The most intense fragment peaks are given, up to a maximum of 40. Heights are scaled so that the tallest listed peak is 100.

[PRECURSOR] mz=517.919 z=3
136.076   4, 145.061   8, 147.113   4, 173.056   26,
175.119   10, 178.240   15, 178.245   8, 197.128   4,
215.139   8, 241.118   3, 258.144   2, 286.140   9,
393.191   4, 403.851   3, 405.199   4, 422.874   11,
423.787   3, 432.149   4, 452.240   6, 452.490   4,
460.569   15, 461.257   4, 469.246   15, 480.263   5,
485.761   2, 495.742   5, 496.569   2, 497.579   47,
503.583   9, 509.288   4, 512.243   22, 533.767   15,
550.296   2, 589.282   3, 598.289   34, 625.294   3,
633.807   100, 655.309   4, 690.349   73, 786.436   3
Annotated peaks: 175.119 -> y1 | 405.199 -> y6 2+ | 469.246 -> y7 2+ | 533.767 -> y8 2+ | 598.289 -> y9 2+ | 633.807 -> y10 2+ | 422.874 -> y10 3+ | 690.349 -> y11 2+ | 460.569 -> y11 3+ | 173.056 -> b1 | 286.140 -> b2 | 589.282 -> y9-H2O 2+ | 625.294 -> y10-NH3 2+ | 145.061 -> a1 | 258.144 -> a2 | 512.243 -> p-NH3 3+ | 136.076 -> immonium Y
ID: (carb)-ELAEEKREGYER, probability 0.90
Modifications: carbamylation on the N-terminus; Chemical formula: C64H102N20O25; Theoretical neutral mass: 1550.7325 Da; Matched intensity: 69%; Bond coverage: 7 of 11; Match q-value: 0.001; Protein match: Ferritin light chain (FTL, P02792); Location: 54-65; Organism: Homo sapiens

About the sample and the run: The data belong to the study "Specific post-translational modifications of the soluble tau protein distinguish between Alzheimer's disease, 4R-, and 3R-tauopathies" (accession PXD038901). The sample comes from Homo sapiens. Sample conditions: material: post mortem brain cortex. Proteins were cut into peptides with trypsin. Spectra from Orbitrap Fusion Lumos, fragmentation method HCD.